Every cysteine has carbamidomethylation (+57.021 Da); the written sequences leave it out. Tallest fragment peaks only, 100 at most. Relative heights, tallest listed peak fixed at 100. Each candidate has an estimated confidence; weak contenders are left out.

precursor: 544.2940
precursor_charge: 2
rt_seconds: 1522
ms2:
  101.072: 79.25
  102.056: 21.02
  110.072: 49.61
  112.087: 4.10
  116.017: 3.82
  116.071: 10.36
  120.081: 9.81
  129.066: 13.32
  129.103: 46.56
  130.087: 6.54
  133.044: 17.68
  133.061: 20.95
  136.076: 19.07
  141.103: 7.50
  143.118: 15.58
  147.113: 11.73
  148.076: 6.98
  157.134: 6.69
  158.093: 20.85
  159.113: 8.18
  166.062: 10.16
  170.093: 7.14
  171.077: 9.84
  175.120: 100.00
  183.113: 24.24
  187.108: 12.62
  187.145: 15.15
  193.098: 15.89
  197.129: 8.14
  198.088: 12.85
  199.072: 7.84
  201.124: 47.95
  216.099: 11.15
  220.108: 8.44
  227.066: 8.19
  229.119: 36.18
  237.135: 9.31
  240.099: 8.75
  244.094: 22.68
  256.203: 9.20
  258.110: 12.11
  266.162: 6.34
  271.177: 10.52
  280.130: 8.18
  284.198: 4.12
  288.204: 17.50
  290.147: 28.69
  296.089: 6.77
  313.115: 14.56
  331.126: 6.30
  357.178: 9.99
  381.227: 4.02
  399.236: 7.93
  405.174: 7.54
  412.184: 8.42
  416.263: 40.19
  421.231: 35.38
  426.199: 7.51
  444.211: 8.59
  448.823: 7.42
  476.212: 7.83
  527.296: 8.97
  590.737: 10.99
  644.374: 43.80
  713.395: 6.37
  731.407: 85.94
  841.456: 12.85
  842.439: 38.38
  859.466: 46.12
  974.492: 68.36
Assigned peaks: 101.072 (imm. Q); 102.056 (imm. E); 112.087 (imm. R-NH3); 158.093 (y1-NH3); 159.113 (internal-SV-CO); 175.120 (y1); 187.108 (internal-SV); 198.088 (internal-QS-H2O); 201.124 (a2); 216.099 (internal-QS); 229.119 (b2); 240.099 (internal-EQ-H2O); 244.094 (internal-DQ); 258.110 (internal-EQ); 271.177 (y2-NH3); 288.204 (y2); 313.115 (internal-DQS-H2O); 331.126 (internal-DQS); 357.178 (b3); 399.236 (y3-NH3); 416.263 (y3); 421.231 (y7-H2O++); 426.199 (b4-H2O); 444.211 (b4); 527.296 (y4-H2O); 644.374 (y5); 713.395 (y6-H2O); 731.407 (y6); 841.456 (y7-H2O); 842.439 (y7-NH3); 859.466 (y7); 974.492 (y8)
Hits:
#1 IDQSVEQLR, almost certain, 99%
PTMs: none | Formula: C45H78N14O17 | Calculated monoisotopic mass: 1086.5669 Da | Error: +6.0 ppm | Matched intensity: 64% | Source protein: Apolipoprotein A-IV (APOA4, F6RZ27) | Location: 215-223 | Protein's organism: Equus caballus | Neutral mass: 1086.573 Da

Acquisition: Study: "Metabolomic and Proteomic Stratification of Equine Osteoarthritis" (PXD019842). The analysed material came from Equus caballus. Conditions of this sample: material: synovial fluid; extract: native (no depletion). Proteins were proteolysed with trypsin. Which instrument? Q Exactive.